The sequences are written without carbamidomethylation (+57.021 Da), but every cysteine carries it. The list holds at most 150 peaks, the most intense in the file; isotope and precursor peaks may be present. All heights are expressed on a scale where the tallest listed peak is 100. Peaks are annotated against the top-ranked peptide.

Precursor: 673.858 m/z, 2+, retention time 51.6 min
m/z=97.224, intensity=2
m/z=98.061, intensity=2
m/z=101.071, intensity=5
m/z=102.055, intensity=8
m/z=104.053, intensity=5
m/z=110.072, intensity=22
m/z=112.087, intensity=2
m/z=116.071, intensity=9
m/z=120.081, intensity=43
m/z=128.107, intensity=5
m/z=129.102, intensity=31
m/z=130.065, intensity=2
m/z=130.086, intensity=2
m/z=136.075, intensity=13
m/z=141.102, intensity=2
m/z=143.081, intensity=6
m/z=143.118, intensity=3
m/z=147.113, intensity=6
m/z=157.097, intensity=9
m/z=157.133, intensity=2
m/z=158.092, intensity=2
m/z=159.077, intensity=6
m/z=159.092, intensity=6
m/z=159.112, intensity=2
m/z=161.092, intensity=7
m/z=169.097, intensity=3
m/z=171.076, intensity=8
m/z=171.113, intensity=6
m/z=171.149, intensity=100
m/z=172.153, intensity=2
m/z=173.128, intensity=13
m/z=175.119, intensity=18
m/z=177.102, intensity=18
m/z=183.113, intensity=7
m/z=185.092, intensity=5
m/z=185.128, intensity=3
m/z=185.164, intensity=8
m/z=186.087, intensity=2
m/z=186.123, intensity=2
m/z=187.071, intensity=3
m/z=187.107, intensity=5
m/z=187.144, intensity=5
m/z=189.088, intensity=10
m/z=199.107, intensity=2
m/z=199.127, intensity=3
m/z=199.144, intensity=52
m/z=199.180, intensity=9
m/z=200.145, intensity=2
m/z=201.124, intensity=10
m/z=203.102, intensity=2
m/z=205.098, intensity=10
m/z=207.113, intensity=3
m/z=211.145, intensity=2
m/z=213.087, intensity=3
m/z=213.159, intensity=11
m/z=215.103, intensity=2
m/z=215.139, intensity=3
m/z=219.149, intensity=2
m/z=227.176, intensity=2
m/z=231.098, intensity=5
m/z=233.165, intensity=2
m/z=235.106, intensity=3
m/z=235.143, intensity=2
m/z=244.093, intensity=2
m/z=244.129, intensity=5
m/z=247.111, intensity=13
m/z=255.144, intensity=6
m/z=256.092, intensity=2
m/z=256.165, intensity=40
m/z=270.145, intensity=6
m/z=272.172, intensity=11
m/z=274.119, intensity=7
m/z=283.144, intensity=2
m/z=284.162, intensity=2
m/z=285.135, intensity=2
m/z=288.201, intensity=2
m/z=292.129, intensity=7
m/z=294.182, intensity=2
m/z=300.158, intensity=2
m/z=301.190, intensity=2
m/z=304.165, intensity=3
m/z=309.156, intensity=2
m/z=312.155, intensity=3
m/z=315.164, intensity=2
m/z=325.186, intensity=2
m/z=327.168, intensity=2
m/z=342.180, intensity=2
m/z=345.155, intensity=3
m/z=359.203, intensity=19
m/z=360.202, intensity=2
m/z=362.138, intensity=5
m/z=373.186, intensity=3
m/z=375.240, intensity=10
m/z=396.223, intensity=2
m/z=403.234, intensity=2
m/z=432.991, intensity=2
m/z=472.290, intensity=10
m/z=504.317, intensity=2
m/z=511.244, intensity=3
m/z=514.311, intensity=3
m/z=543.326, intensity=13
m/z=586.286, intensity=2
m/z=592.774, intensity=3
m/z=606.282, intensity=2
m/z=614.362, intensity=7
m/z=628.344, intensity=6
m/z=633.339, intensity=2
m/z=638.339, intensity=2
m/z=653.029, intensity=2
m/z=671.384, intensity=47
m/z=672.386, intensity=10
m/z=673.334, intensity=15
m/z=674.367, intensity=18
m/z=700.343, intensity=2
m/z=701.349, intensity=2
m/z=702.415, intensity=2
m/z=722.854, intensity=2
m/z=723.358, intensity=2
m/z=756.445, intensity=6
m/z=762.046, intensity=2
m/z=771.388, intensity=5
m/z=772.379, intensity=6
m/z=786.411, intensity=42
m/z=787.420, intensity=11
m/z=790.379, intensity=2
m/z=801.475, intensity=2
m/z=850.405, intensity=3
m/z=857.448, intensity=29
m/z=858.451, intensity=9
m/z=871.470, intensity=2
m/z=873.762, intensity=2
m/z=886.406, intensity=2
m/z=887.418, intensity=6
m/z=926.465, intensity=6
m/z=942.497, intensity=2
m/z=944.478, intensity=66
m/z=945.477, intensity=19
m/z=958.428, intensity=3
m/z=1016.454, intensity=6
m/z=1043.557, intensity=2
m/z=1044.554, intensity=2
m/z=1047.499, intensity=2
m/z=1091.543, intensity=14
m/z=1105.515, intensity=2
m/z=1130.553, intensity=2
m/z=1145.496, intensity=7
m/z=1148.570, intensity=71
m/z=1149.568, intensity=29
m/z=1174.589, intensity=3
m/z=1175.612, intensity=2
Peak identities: a2 171.149; y12 1148.570; y10 944.478; b2 199.144; y7 671.384; Imm-F 120.081; y8 786.411; b3 256.165; int. VG-CO 129.102; y9 857.448; y12 iso1 1149.568; y10 iso1 945.477; y3 359.203; int. GF-CO 177.102; y1 175.119; y11 1091.543; int. LS-CO 173.128; y5 543.326; y2 272.172; y8 iso1 787.420; a4 375.240; int. GF 205.098; int. LS 201.124; y4 472.290; y7 iso1 672.386; y9 iso1 858.451; int. VG 157.097; int. LS-H2O 183.113; int. GFS 292.129; y6 614.362; int. GFS-H2O 274.119; int. SA 159.077; int. AA 143.081; y2-NH3 255.144; y10-H2O 926.465; int. SP 185.092; int. VGF 304.165; int. FS 235.106; int. FS-CO 207.113; int. AD 187.071; int. AL 185.128; Imm-R-NH3 112.087; int. AL-CO 157.133; y12-H2O 1130.553; y3-NH3 342.180; int. ADG 244.093; y1-NH3 158.092; a2 iso1 172.153; b4 403.234
Best hit: VVGFSADGAALSPR
Probability correct: 99%
Elemental formula: C59H95N17O19 | Calculated monoisotopic mass: 1345.6990 Da | Bonds covered: 12 of 13 | Source protein: Polyketide synthase (MXAN_3938, Q1D5F5) | Species: Myxococcus xanthus

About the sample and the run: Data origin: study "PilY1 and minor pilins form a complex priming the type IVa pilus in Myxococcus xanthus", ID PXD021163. Sample species: Myxococcus xanthus DK 1622. Experimental condition: strain: DK1622 derivative. enzyme=trypsin. The mass spectrometer used for acquisition was Q Exactive.